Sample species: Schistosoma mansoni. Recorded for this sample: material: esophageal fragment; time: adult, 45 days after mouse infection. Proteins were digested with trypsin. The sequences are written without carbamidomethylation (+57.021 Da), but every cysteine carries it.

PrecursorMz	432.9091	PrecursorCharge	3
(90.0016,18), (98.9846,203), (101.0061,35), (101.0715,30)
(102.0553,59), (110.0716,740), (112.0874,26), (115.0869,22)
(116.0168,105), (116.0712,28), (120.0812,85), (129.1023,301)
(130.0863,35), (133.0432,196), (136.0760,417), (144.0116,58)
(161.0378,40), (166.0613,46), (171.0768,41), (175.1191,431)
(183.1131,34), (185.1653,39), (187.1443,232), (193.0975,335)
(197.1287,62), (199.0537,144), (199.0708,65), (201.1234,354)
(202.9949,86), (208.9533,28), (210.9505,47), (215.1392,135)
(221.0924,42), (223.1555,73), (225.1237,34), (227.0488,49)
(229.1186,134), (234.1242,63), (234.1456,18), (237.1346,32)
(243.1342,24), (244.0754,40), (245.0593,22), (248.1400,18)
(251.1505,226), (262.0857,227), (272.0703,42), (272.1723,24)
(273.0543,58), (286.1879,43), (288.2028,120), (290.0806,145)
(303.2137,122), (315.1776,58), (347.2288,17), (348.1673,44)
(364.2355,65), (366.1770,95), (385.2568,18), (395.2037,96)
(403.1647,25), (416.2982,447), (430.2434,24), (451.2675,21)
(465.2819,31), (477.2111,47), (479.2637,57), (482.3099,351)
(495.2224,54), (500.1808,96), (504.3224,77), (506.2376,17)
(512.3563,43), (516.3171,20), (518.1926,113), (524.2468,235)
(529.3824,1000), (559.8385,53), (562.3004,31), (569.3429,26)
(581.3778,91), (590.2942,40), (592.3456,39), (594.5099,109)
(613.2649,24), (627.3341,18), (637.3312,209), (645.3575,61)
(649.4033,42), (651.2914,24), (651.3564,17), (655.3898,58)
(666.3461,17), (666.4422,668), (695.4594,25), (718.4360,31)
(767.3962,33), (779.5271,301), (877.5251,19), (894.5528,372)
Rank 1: CEIDLHLIKR - 99%
Mods: only the fixed ones; Theoretical neutral mass: 1295.7020 Da; Precursor error: +2.7 ppm; Matched intensity: 57%; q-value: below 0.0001; Protein's organism: Schistosoma mansoni; Precursor neutral mass: 1295.705 Da; Order taken from the database: C1-E2
Identified fragments: 175.1191 -> y1, 303.2137 -> y2, 416.2982 -> y3, 529.3824 -> y4, 666.4422 -> y5, 779.5271 -> y6, 894.5528 -> y7, 504.3224 -> y8++, 290.0806 -> b2, 403.1647 -> b3, 518.1926 -> b4, 286.1879 -> y2-NH3, 512.3563 -> y4-NH3, 877.5251 -> y7-NH3, 559.8385 -> y9-H2O++, 272.0703 -> b2-H2O, 500.1808 -> b4-H2O, 613.2649 -> b5-H2O, 133.0432 -> a1, 262.0857 -> a2, 201.1234 -> ID-CO internal, 215.1392 -> EI-CO internal, 223.1555 -> LH-CO internal, 225.1237 -> EI-H2O internal, 229.1186 -> ID internal, 243.1342 -> EI internal, 251.1505 -> LH internal, 364.2355 -> LHL internal, 366.1770 -> DLH internal, 479.2637 -> IDLH internal, 102.0553 -> immonium E, 110.0716 -> immonium H, 112.0874 -> immonium R-NH3